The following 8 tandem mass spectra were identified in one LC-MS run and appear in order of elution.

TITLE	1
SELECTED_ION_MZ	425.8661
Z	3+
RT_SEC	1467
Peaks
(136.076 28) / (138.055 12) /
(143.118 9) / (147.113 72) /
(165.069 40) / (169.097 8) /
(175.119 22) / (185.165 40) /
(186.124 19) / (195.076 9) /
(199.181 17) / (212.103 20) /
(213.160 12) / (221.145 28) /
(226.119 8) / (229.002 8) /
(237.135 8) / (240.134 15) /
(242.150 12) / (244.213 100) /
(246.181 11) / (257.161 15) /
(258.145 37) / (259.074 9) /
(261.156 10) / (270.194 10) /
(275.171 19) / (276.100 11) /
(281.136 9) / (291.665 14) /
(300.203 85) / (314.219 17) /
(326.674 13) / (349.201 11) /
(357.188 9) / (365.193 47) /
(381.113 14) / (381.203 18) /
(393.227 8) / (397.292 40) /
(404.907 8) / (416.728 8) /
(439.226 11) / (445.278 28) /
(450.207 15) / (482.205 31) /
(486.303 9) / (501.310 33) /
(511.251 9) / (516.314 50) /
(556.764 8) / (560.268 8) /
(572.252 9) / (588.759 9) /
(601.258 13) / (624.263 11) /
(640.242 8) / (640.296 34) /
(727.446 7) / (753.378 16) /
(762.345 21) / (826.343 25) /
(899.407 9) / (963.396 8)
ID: VNVHSVGM[Oxidation]C[Carbamidomethyl]EK
Reliability: 99%
Calculated monoisotopic mass: 1274.5747 Da | Taxon: Entamoeba histolytica | Precursor neutral mass: 1274.576 Da | Order taken from the database: N2-V3, S5-V6, G7-E10
Interpreted peaks: 147.113 [y1]; 186.124 [a2]; 258.145 [y2-H2O]; 450.207 [y8-CH4SO++]; 482.205 [y8++]; 556.764 [y10-CH4SO++]; 588.759 [y10++]; 640.242 [y5]; 762.345 [y7-CH4SO]; 826.343 [y7]; 899.407 [y8-CH4SO]; 963.396 [y8]

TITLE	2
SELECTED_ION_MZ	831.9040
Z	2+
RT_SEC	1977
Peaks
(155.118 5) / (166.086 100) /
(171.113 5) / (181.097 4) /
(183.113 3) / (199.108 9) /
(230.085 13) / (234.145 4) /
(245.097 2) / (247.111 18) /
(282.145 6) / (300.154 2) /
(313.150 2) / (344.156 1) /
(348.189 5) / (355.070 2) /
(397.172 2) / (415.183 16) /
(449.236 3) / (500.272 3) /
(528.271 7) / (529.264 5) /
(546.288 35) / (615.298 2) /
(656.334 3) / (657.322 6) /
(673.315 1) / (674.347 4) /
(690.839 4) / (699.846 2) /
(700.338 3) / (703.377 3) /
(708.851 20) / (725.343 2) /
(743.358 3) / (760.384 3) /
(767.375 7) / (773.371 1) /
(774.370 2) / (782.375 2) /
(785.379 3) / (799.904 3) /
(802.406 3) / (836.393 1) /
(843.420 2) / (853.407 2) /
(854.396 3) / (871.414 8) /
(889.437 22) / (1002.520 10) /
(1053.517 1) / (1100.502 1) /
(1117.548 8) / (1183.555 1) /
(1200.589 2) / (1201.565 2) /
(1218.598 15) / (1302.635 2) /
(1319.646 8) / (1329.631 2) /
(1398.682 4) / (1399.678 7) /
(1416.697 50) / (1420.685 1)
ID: VM[Oxidation]PTTDISQQPTNSK
Reliability: 99%
Calculated monoisotopic mass: 1661.7931 Da | Taxon: Entamoeba histolytica | Precursor neutral mass: 1661.793 Da | Order taken from the database: S14-K15
Interpreted peaks: 171.113 [int PT-CO]; 181.097 [int PT-H2O]; 183.113 [b2-CH4SO]; 199.108 [int PT]; 234.145 [y2]; 245.097 [int M[Oxidation]P]; 247.111 [b2]; 282.145 [int PTT-H2O]; 300.154 [int PTT]; 313.150 [int PTN]; 344.156 [int SQQ]; 348.189 [y3]; 415.183 [int PTTD]; 449.236 [y4]; 529.264 [y5-NH3]; 546.288 [y5]; 615.298 [int PTTDIS]; 656.334 [y6-H2O]; 657.322 [y6-NH3]; 674.347 [y6]; 699.846 [y13-H2O++]; 700.338 [y13-NH3++]; 708.851 [y13++]; 773.371 [y14-H2O++]; 774.370 [b7]; 782.375 [y14++]; 785.379 [y7-NH3]; 799.904 [prec-CH4SO++]; 802.406 [y7]; 889.437 [y8]; 1002.520 [y9]; 1053.517 [b10-CH4SO]; 1100.502 [b10-NH3]; 1117.548 [y10]; 1200.589 [y11-H2O]; 1201.565 [y11-NH3]; 1218.598 [y11]; 1319.646 [y12]; 1398.682 [y13-H2O]; 1399.678 [y13-NH3]; 1416.697 [y13]

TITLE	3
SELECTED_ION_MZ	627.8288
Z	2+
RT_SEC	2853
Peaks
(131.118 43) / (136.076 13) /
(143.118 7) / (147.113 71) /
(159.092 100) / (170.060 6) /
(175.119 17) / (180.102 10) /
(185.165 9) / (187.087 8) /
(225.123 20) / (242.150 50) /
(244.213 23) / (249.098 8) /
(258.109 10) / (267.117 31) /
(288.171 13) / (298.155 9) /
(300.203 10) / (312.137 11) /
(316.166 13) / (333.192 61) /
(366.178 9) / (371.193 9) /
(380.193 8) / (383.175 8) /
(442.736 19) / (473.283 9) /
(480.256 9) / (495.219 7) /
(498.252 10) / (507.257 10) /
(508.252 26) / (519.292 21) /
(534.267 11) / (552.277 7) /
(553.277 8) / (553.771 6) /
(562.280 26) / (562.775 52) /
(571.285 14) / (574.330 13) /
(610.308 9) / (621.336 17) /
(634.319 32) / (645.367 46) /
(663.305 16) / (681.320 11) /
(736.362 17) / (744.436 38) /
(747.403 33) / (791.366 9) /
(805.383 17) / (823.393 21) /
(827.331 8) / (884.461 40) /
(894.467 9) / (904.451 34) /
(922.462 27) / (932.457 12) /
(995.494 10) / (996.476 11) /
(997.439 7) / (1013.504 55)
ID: IQEHIDSVWK
Reliability: 99%
Calculated monoisotopic mass: 1253.6404 Da | Precursor neutral mass: 1253.643 Da | Order taken from the database: none
Interpreted peaks: 147.113 [y1]; 159.092 [imm(W)]; 225.123 [b2-NH3]; 242.150 [b2]; 258.109 [int QE]; 316.166 [y2-NH3]; 333.192 [y2]; 366.178 [int HID]; 371.193 [b3]; 380.193 [int EHI]; 442.736 [y7++]; 480.256 [a4]; 495.219 [int EHID]; 498.252 [y8-H2O++]; 507.257 [y8++]; 508.252 [b4]; 519.292 [y4]; 562.280 [y9-H2O++]; 562.775 [y9-NH3++]; 571.285 [y9++]; 621.336 [b5]; 634.319 [y5]; 736.362 [b6]; 747.403 [y6]; 805.383 [b7-H2O]; 823.393 [b7]; 884.461 [y7]; 894.467 [a8]; 904.451 [b8-H2O]; 922.462 [b8]; 995.494 [y8-H2O]; 996.476 [y8-NH3]; 1013.504 [y8]

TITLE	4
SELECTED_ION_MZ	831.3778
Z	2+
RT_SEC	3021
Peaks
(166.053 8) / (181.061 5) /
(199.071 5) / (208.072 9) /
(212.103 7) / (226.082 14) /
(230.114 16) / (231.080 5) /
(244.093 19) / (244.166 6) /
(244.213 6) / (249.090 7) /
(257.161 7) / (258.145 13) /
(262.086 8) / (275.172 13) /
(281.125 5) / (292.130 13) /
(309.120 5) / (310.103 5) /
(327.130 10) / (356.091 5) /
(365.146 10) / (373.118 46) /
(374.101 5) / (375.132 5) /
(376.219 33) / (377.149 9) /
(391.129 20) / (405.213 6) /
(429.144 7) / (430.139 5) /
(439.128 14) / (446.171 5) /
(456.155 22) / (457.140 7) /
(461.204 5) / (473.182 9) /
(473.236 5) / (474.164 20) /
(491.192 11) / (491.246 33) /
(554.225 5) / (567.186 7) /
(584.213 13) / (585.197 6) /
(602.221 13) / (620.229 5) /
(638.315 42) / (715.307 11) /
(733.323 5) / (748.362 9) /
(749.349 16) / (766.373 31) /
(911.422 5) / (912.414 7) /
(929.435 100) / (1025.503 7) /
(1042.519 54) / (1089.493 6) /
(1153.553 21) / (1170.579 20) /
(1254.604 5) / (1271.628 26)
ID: ENM[Oxidation]TQIYQFDTQK
Reliability: 99%
Calculated monoisotopic mass: 1660.7403 Da | Taxon: Entamoeba histolytica | Precursor neutral mass: 1660.741 Da | Order taken from the database: E1-N2, Q12-K13
Interpreted peaks: 212.103 [int TQ-H2O]; 226.082 [b2-H2O]; 230.114 [int TQ]; 231.080 [int M[Oxidation]T-H2O]; 244.093 [b2]; 249.090 [int M[Oxidation]T]; 257.161 [y2-H2O]; 258.145 [y2-NH3]; 262.086 [int NM[Oxidation]]; 275.172 [y2]; 292.130 [int YQ]; 327.130 [b3-CH4SO]; 373.118 [b3-H2O]; 374.101 [b3-NH3]; 376.219 [y3]; 377.149 [int M[Oxidation]TQ]; 391.129 [b3]; 405.213 [int QIY]; 473.236 [y4-H2O]; 474.164 [b4-H2O]; 491.192 [int NM[Oxidation]TQ]; 491.246 [y4]; 554.225 [int YQFD]; 602.221 [b5-H2O]; 620.229 [b5]; 638.315 [y5]; 715.307 [b6-H2O]; 733.323 [b6]; 748.362 [y6-H2O]; 749.349 [y6-NH3]; 766.373 [y6]; 911.422 [y7-H2O]; 912.414 [y7-NH3]; 929.435 [y7]; 1025.503 [y8-NH3]; 1042.519 [y8]; 1153.553 [y9-NH3]; 1170.579 [y9]; 1254.604 [y10-NH3]; 1271.628 [y10]

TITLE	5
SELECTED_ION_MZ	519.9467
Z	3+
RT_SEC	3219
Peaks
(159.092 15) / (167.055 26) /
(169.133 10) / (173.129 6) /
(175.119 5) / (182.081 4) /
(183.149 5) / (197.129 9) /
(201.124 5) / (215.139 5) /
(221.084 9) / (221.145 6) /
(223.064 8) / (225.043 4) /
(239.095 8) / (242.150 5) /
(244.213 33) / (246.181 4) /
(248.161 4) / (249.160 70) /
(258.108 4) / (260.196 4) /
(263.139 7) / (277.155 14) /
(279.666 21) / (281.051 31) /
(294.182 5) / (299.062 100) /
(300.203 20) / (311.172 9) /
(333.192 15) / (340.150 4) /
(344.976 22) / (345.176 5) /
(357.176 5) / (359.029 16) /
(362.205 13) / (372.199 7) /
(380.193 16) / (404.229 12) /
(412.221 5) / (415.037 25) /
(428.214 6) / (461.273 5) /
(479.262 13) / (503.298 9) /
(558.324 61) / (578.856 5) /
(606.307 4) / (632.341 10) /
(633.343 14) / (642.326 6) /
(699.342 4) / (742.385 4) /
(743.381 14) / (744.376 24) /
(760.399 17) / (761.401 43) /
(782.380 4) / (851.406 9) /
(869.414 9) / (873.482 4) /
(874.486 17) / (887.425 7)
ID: ELHVYGTSIPVNTK
Reliability: 99%
Calculated monoisotopic mass: 1556.8199 Da | Taxon: Entamoeba histolytica | Precursor neutral mass: 1556.818 Da | Order taken from the database: E1-H3, T7-S8, T13-K14
Interpreted peaks: 215.139 [a2]; 248.161 [y2]; 279.666 [y5++]; 345.176 [y3-NH3]; 362.205 [y3]; 380.193 [b3]; 461.273 [y4]; 479.262 [b4]; 558.324 [y5]; 642.326 [b5]; 699.342 [b6]; 782.380 [b7-H2O]; 869.414 [b8-H2O]; 887.425 [b8]
Probably mixed in: YLQEVAWK/2 at m/z 518.78, with 277.155 [b2]; 333.192 [y2]; 404.229 [y3]; 503.298 [y4]; 632.341 [y5]; 760.399 [y6]; 873.482 [y7]

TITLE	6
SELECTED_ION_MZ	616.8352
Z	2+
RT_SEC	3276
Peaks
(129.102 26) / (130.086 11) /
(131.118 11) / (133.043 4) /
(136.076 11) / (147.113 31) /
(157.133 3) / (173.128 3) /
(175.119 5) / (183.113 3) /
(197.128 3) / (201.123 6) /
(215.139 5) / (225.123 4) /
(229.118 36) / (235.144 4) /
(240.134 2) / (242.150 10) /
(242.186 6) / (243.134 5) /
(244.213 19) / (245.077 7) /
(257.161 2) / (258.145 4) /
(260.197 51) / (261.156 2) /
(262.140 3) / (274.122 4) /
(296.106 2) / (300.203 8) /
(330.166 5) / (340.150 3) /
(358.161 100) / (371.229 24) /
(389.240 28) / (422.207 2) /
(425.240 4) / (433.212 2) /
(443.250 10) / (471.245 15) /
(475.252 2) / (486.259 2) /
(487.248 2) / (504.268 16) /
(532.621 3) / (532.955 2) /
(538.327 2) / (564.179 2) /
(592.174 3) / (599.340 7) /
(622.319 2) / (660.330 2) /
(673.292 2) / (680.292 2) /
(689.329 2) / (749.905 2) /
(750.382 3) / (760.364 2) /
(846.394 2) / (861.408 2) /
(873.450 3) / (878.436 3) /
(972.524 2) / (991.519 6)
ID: IQIQQFDVNK
Reliability: 90%
Calculated monoisotopic mass: 1231.6561 Da | Taxon: Entamoeba histolytica | Precursor neutral mass: 1231.656 Da | Order taken from the database: I1-Q2
Interpreted peaks: 129.102 [y1-H2O]; 130.086 [y1-NH3]; 147.113 [y1]; 225.123 [b2-NH3]; 242.150 [b2]; 261.156 [y2]; 475.252 [y4]; 622.319 [y5]; 750.382 [y6]; 861.408 [y7-NH3]; 873.450 [b7]; 878.436 [y7]; 972.524 [b8]; 991.519 [y8]

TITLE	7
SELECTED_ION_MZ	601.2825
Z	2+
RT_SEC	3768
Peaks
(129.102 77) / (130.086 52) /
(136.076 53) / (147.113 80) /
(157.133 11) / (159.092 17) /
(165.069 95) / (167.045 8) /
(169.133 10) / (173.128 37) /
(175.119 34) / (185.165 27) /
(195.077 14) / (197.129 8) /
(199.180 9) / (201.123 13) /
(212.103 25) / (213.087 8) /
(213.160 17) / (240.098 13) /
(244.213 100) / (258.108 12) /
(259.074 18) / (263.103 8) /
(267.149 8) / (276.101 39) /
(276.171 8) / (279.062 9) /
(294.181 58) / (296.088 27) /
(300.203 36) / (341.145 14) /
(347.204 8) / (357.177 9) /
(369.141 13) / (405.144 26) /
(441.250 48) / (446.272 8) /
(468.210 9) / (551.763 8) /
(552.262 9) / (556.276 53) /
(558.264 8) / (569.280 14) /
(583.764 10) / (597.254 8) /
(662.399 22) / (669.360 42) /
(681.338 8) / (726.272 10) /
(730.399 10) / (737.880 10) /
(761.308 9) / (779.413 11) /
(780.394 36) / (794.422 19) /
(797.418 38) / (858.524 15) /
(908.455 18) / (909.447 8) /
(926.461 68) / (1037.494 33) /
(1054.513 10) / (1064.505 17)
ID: M[Oxidation]QEQLDFFK
Reliability: 99%
Calculated monoisotopic mass: 1200.5485 Da | Taxon: Entamoeba histolytica | Precursor neutral mass: 1200.550 Da | Order taken from the database: none
Interpreted peaks: 129.102 [y1-H2O]; 130.086 [y1-NH3]; 147.113 [y1]; 212.103 [b2-CH4SO]; 240.098 [int QE-H2O]; 258.108 [int QE]; 259.074 [b2-NH3]; 263.103 [int DF]; 276.101 [b2]; 276.171 [y2-H2O]; 294.181 [y2]; 341.145 [b3-CH4SO]; 357.177 [int QLD]; 405.144 [b3]; 441.250 [y3]; 556.276 [y4]; 569.280 [prec-CH4SO++]; 669.360 [y5]; 761.308 [b6]; 779.413 [y6-H2O]; 780.394 [y6-NH3]; 797.418 [y6]; 908.455 [y7-H2O]; 926.461 [y7]; 1037.494 [y8-NH3]; 1054.513 [y8]

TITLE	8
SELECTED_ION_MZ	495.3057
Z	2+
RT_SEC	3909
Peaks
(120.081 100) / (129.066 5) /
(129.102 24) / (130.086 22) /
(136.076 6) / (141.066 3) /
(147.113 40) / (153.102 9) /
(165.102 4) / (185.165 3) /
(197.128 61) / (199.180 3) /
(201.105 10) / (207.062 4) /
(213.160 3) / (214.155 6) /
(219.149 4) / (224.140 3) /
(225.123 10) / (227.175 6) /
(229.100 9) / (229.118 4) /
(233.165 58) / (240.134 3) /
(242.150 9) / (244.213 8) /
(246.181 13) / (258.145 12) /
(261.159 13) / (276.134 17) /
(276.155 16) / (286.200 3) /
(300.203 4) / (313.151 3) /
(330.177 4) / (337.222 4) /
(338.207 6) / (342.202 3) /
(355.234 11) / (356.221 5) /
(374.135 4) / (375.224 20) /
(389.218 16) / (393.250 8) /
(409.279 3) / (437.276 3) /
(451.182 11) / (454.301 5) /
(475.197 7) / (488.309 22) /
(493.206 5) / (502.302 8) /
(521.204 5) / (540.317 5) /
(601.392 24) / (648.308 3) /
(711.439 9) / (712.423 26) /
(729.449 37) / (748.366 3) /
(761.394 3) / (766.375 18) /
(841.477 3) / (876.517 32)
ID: IFQILVEK
Reliability: 99%
Calculated monoisotopic mass: 988.5957 Da | Taxon: Entamoeba histolytica | Precursor neutral mass: 988.597 Da | Order taken from the database: none
Interpreted peaks: 120.081 [imm(F)]; 129.102 [y1-H2O]; 130.086 [y1-NH3]; 147.113 [y1]; 185.165 [int LV-CO]; 199.180 [int IL-CO]; 213.160 [int LV]; 214.155 [int QI-CO]; 227.175 [int IL]; 229.118 [int VE]; 233.165 [a2]; 242.150 [int QI]; 258.145 [y2-H2O]; 261.159 [b2]; 276.134 [int FQ]; 276.155 [y2]; 342.202 [int LVE]; 355.234 [int QIL]; 356.221 [y6-H2O++]; 375.224 [y3]; 389.218 [b3]; 454.301 [int QILV]; 488.309 [y4]; 502.302 [b4]; 601.392 [y5]; 711.439 [y6-H2O]; 712.423 [y6-NH3]; 729.449 [y6]; 876.517 [y7]

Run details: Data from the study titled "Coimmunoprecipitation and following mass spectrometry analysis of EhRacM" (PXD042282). Material from Entamoeba histolytica HM-1:IMSS was analysed. Sample details: strain: HM-1:IMSS; material: trophozoites; genotype: empty vector (pEhEx-HA mock); treatment: DSP crosslinking; medium: BIS medium; extract: anti-HA co-immunoprecipitation eluate. enzyme=trypsin. MS used: Orbitrap Fusion Lumos.